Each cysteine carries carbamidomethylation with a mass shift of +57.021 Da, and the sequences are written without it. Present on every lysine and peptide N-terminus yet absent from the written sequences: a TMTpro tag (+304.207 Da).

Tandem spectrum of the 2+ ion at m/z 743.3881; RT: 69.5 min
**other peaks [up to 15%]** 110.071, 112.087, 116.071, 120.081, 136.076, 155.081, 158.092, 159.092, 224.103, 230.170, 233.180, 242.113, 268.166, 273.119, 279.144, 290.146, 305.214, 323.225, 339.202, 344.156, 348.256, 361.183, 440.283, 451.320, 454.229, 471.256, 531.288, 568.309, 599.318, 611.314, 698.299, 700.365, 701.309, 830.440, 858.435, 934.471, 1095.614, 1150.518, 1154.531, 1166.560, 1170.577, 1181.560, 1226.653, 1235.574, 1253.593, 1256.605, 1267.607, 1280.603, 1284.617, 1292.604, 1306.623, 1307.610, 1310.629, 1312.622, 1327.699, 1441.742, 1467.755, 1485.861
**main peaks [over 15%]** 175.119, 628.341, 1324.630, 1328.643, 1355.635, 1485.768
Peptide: GTTMYPGIADR
P(correct): 99%
Modifications: only the fixed ones
Theoretical neutral mass: 1484.7618 Da
Intensity explained: 31%
Bond coverage: 5 of 10
Precursor neutral mass: 1484.762 Da
Cleavage: one end was not made by the enzyme
Labelled peaks: {"1485.768": "precursor", "175.119": "y1", "628.341": "y6", "858.435": "b5", "611.314": "y6-NH3", "830.440": "a5", "305.214": "whole tag", "361.183": "y3", "158.092": "y1-NH3", "112.087": "imm R-NH3", "344.156": "y3-NH3", "273.119": "y2-NH3", "531.288": "y5", "290.146": "y2", "136.076": "imm Y"}

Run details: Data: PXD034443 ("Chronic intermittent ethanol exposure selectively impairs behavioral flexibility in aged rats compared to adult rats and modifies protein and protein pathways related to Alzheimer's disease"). Organism(s): Rattus norvegicus. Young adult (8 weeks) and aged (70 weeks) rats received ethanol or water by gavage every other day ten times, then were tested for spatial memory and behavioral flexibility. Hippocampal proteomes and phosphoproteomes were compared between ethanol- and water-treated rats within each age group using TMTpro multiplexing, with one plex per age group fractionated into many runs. The sample: material: hippocampus; time: aged (70 weeks old at start); tmt mix: ethanol gavage and water gavage rats; fraction: 22. Enzyme used for proteolysis: trypsin. Data were collected on Q Exactive HF.